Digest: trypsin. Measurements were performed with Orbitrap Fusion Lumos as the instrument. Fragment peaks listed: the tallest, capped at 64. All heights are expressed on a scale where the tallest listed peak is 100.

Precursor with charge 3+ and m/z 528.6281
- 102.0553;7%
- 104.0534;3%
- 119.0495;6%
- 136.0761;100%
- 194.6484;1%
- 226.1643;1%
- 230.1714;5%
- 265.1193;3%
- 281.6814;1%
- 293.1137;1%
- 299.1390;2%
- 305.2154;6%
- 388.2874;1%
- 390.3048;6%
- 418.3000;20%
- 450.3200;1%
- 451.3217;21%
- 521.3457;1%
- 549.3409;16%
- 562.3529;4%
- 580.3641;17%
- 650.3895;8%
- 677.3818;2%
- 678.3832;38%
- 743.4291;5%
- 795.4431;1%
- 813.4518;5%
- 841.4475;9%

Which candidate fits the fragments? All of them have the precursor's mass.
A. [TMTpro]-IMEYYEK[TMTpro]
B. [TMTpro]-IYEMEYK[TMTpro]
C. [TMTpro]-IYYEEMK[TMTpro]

Best fit: A

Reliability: 0.99
Interpreted peaks: 102.0553 = imm. E; 104.0534 = imm. M; 136.0761 = imm. Y; 226.1643 = y1++; 265.1193 = EY-CO internal; 281.6814 = y2-H2O++; 293.1137 = EY internal; 305.2154 = cleaved tag; 390.3048 = a1; 418.3000 = b1; 451.3217 = y1; 521.3457 = a2; 549.3409 = b2; 562.3529 = y2-H2O; 580.3641 = y2; 650.3895 = a3; 678.3832 = b3; 743.4291 = y3; 813.4518 = a4; 841.4475 = b4